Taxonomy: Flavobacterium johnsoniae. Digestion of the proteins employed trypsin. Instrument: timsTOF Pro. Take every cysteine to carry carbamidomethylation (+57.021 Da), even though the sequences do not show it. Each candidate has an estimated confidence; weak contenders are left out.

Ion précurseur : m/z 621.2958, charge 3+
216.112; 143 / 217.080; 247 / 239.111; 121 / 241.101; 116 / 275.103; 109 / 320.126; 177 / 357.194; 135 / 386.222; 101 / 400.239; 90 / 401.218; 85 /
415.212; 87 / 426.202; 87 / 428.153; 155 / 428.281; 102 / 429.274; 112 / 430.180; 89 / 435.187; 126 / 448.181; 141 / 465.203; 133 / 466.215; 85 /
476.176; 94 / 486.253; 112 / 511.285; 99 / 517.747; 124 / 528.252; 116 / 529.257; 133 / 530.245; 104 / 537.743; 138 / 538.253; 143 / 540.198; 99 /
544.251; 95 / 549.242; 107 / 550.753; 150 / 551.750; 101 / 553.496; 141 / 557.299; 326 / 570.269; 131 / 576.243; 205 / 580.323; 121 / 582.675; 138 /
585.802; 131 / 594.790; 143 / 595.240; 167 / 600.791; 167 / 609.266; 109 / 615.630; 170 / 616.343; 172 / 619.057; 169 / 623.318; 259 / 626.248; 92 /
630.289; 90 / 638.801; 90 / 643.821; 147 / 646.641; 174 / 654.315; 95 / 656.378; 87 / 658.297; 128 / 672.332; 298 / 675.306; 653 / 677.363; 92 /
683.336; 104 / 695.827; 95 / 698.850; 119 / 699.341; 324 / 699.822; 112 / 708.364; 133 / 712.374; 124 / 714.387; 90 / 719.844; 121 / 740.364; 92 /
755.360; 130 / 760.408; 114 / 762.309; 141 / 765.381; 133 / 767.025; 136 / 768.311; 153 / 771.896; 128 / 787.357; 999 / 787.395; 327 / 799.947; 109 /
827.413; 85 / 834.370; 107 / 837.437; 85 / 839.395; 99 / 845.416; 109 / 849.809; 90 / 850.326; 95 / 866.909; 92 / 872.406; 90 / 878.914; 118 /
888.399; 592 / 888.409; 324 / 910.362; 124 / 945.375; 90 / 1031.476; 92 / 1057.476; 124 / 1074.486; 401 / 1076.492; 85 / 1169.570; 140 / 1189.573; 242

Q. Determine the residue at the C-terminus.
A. It is lysine (K).

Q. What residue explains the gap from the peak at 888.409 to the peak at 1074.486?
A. The peaks are 186.077 apart, matching tryptophan (W) with residue mass 186.079.

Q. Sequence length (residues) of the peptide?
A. 16 amino acid residues.

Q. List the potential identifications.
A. DGFQQVIWTDDATHTK (0.99)

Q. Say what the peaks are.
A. y7 (787.36), b6 (675.31), y9 (1074.49), y5 (557.30), y12-NH3^2+ (699.34), y8 (888.41), y6 (672.33), b5 (576.24), b3 (320.13), parent-NH3^3+ (615.63), y11^2+ (643.82), b4 (448.18), y10-H2O (1169.57), y9^2+ (537.74), y13^2+ (771.90), y9-NH3 (1057.48), y12-H2O^2+ (698.85), y14^2+ (845.42), y6-H2O (654.32), b4-H2O (430.18), IWT internal (401.22)